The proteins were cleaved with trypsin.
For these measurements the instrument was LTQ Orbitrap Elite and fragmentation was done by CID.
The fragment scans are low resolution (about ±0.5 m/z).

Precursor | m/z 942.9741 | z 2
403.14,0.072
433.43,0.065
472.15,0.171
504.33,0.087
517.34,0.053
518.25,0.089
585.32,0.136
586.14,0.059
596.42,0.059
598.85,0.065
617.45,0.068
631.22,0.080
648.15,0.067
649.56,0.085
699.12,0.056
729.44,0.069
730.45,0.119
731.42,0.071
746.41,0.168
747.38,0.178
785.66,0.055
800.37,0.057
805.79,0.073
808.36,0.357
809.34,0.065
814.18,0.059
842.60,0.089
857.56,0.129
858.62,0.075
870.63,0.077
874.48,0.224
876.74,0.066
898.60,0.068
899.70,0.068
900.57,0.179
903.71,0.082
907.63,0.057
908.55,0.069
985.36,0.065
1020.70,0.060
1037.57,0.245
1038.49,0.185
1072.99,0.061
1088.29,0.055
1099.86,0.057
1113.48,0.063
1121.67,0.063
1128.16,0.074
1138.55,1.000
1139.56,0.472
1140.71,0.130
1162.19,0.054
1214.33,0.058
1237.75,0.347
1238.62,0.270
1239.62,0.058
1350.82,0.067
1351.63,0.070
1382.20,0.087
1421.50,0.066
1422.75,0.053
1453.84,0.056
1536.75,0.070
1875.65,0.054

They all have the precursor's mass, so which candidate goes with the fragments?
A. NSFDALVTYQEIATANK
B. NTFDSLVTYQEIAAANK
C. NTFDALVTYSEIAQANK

NSFDALVTYQEIATANK, choice A. Matches among the b and y ions: 14 for A, 2 for B and 0 for C.

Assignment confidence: very high
Labelled peaks: y4 433.43; y5 504.33; b5-H2O 517.34; b5-NH3 518.25; y6 617.45; b6-NH3 631.22; b7-NH3 730.45; b7-NH3 iso1 731.42; y7 746.41; b7 747.38; y15^2+ 842.60; y8-NH3 857.56; y8-NH3 iso1 858.62; y8 874.48; y9 1037.57; y9 iso1 1038.49; y10 1138.55; y11 1237.75; y11 iso1 1238.62; y12 1350.82; y12 iso1 1351.63